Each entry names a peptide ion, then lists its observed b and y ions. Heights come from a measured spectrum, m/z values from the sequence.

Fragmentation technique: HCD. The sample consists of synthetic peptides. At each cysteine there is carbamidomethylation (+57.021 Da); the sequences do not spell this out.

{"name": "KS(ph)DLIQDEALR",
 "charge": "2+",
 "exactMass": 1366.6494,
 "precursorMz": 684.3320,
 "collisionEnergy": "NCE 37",
 "masses": [175.119, 288.203, 296.101, 359.240, 411.128, 488.283, 603.310, 731.368, 765.354, 844.452, 957.536, 1072.563, 1239.562],
 "heights": [61, 8, 5, 34, 7, 92, 41, 100, 3, 77, 74, 82, 5],
 "ion": ["y1", "y2", "b2", "y3", "b3", "y4", "y5", "y6", "b6", "y7", "y8", "y9", "y10"]}

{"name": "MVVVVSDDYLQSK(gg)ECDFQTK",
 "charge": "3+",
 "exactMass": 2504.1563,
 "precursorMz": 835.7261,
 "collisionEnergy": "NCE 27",
 "masses": [147.113, 231.116, 248.160, 330.185, 376.219, 429.253, 523.287, 528.321, 628.782, 638.314, 692.812, 749.354, 798.345, 830.885, 888.399, 927.388, 945.912, 989.428, 1038.963, 1088.497, 1138.031, 1169.526, 1187.565, 1249.613, 1256.558, 1384.616, 1497.700, 1660.764],
 "heights": [3, 91, 11, 68, 7, 33, 12, 9, 5, 6, 5, 8, 14, 11, 11, 23, 17, 83, 100, 67, 66, 14, 3, 3, 40, 25, 10, 4],
 "ion": ["y1", "b2", "y2", "b3", "y3", "b4", "y4", "b5", "y9++", "y5", "y10++", "y11++", "y6", "y12++", "y13++", "y7", "y14++", "y15++", "y16++", "y17++", "y18++", "y8", "y19++", "b11", "y9", "y10", "y11", "y12"]}

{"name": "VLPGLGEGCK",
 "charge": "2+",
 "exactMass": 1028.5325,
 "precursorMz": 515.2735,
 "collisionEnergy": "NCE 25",
 "masses": [213.160, 409.197, 465.739, 550.229, 663.313, 720.334, 817.387],
 "heights": [8, 100, 2, 3, 2, 4, 27],
 "ion": ["b2", "y8++", "y9++", "y5", "y6", "y7", "y8"]}

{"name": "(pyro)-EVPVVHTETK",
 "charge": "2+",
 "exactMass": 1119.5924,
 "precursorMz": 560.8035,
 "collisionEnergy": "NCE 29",
 "masses": [147.113, 211.108, 248.160, 308.160, 357.693, 377.203, 407.229, 455.753, 478.251, 506.297, 615.310, 643.356, 714.378, 744.404, 813.446, 873.446, 910.499, 974.494],
 "heights": [6, 1, 18, 11, 3, 2, 14, 100, 10, 3, 29, 4, 22, 1, 6, 8, 7, 2],
 "ion": ["y1", "b2", "y2", "b3", "y6++", "y3", "b4", "y8++", "y4", "b5", "y5", "b6", "y6", "b7", "y7", "b8", "y8", "b9"]}

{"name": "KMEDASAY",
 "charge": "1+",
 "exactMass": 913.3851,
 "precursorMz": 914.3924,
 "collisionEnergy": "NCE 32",
 "masses": [182.081, 253.118, 260.143, 340.150, 389.185, 504.212, 575.249, 655.257, 662.281, 733.319],
 "heights": [11, 10, 18, 5, 74, 100, 74, 5, 59, 98],
 "ion": ["y1", "y2", "b2", "y3", "b3", "b4", "b5", "y6", "b6", "b7"]}